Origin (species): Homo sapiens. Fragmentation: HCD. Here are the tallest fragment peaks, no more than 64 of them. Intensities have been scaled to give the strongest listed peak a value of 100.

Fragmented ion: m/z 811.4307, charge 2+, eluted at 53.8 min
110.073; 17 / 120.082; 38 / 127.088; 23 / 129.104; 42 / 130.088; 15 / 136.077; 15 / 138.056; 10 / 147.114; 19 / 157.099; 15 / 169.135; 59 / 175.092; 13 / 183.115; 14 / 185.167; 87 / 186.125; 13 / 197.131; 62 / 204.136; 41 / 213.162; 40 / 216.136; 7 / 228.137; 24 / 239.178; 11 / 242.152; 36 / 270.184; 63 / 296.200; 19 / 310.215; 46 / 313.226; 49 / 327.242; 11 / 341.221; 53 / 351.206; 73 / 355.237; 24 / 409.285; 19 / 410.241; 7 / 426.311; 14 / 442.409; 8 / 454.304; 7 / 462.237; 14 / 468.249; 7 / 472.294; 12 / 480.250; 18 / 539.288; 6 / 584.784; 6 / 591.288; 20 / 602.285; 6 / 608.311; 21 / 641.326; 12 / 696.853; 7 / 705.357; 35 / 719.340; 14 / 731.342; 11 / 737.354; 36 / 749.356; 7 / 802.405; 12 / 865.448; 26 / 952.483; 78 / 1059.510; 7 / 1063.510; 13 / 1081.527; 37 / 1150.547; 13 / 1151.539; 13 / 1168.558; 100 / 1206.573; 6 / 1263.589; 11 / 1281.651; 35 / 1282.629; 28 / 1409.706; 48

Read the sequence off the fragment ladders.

The precursor at m/z 811.4307, charge 2+, has a neutral mass of 1620.847 Da.

With water plus a proton (19.018) as the starting point, the y ladder from the C-terminus reads:
y1 147.114: +128.096 = K
y2 204.136: +57.022 = G
y3 351.206: +147.070 = F
y4 480.250: +129.044 = E
y5 608.311: +128.061 = Q
y6 737.354: +129.043 = E
y7 865.448: +128.094 = K
y8 952.483: +87.035 = S
y9 1081.527: +129.044 = E
y10 1168.558: +87.031 = S
y11 1281.651: +113.093 = L/I
y? 1409.706: +128.055 = possibly Q, or A + G
Going from the last y ion to the whole peptide (MH+): 212.15 = possibly L/I + V

We read the b series from the N-terminus, starting from a proton (1.007):
b2 213.162: +212.155 = possibly L/I + V
b3 270.184: +57.022 = G
b4 341.221: +71.037 = A
b5 454.304: +113.083 = L/I

These singly charged ions give only part of the sequence: (212.155 Da)GALSESKEQEFGK. Leu and Ile weigh the same, so both are written L.

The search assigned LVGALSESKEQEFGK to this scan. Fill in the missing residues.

LV weighs 212.152, for the gap of 212.155.
Its calculated mass is 1620.836 Da, and the precursor gives 1620.847.

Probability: 99%
Ion assignments: 147.11 y1 | 204.14 y2 | 351.21 y3 | 480.25 y4 | 608.31 y5 | 737.35 y6 | 865.45 y7 | 952.48 y8 | 1081.53 y9 | 1168.56 y10 | 584.78 y10^2 | 1281.65 y11 | 641.33 y11^2 | 1409.71 y13 | 705.36 y13^2 | 213.16 b2 | 270.18 b3 | 341.22 b4 | 454.30 b5 | 129.10 y1-H2O | 130.09 y1-NH3 | 186.13 y2-H2O | 462.24 y4-H2O | 591.29 y5-NH3 | 719.34 y6-H2O | 1063.51 y9-H2O | 1150.55 y10-H2O | 1151.54 y10-NH3 | 185.17 a2 | 313.23 a4 | 426.31 a5 | 157.10 VG internal | 216.14 SK internal | 228.14 VGA internal | 242.15 GAL internal | 120.08 F immonium